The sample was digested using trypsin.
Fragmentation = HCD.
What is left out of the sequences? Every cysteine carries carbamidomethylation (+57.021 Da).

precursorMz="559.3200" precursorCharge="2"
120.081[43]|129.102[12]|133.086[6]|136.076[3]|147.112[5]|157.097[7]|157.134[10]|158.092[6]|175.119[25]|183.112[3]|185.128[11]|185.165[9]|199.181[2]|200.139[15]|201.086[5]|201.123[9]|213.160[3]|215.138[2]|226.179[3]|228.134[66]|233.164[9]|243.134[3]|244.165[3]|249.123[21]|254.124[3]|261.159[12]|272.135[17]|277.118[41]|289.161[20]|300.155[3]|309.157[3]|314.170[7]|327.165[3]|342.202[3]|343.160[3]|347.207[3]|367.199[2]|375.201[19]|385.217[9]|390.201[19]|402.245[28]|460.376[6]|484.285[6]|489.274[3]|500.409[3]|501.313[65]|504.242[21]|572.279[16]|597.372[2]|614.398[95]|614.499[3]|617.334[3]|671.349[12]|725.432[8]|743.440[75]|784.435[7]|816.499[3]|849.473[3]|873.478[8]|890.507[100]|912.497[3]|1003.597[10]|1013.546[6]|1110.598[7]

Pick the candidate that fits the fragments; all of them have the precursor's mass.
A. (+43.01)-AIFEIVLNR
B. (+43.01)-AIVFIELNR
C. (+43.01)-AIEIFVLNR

(+43.01)-AIFEIVLNR, candidate A. For the b and y ions, the match counts are 12 for A, 6 for B and 8 for C.

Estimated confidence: confident
Identified fragments: 175.12 y1 +R; 289.16 y2 +N; 402.25 y3 +L; 501.31 y4 +V; 614.40 y5 +I; 743.44 y6 +E; 890.51 y7 +F; 1003.60 y8 +I; 228.13 b2 +(+43.01)-AI; 375.20 b3 +F; 504.24 b4 +E; 617.33 b5 +I; 158.09 y1-NH3; 272.14 y2-NH3; 385.22 y3-NH3; 484.29 y4-NH3; 597.37 y5-NH3; 725.43 y6-H2O; 873.48 y7-NH3; 200.14 a2; 347.21 a3; 185.17 int. IV-CO; 213.16 int. IV; 215.14 int. EI-CO; 233.16 int. IF-CO; 243.13 int. EI; 249.12 int. FE-CO; 261.16 int. IF; 277.12 int. FE; 342.20 int. EIV; 390.20 int. IFE; 120.08 imm. F